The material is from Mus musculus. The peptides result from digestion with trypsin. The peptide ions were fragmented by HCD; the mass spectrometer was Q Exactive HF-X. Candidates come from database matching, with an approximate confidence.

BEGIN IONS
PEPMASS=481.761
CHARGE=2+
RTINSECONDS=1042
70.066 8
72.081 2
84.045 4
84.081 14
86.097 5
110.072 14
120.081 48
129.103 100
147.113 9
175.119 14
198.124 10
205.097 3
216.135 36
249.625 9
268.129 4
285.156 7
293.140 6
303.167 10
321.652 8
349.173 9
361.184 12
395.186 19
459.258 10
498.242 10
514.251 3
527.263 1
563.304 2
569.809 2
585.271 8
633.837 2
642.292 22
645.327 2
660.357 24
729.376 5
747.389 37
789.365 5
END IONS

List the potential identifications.
SKSPTISDK, 99%

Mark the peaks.
70.066 immonium P, 84.081 immonium K-NH3, 86.097 immonium L/I, 129.103 y1-H2O, 147.113 y1, 198.124 b2-H2O, 216.135 b2, 285.156 b3-H2O, 303.167 b3, 349.173 y3, 514.251 int PTISD, 563.304 y5, 660.357 y6, 729.376 y7-H2O, 747.389 y7

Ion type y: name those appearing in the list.
y1, y3, y5, y6 and y7.

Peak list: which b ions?
b2 and b3.

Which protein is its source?
Zinc finger protein 609 (Znf609, Q8BZ47), residues 1313 to 1321; the same sequence is also encoded elsewhere (other genes: 1).